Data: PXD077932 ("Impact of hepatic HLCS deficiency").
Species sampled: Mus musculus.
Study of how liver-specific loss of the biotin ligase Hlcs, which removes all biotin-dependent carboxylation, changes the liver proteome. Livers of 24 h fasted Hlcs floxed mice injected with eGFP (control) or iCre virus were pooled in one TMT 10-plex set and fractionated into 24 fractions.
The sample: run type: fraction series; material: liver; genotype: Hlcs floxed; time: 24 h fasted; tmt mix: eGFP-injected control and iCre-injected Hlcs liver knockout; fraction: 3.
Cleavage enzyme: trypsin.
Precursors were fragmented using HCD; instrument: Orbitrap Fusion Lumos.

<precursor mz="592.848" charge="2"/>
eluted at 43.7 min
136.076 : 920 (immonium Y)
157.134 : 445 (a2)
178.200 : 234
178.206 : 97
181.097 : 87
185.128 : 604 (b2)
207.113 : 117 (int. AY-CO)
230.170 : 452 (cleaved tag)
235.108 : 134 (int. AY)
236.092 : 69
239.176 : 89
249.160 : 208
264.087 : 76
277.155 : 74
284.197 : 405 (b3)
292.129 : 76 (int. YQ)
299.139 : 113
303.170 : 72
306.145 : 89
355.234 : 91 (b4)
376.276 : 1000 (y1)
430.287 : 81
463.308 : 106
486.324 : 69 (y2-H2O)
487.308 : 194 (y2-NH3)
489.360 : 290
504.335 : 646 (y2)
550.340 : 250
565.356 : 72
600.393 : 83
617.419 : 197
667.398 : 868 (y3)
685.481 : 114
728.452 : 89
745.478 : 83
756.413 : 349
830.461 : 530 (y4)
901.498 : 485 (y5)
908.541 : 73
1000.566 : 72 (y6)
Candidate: ALVAYYQK(+229.16) (99%)
Theoretical neutral mass: 1183.6804 Da
Explained intensity: 70%
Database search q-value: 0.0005
Protein: Small ribosomal subunit protein uS9 (Rps16, P14131)
Residues: 91-98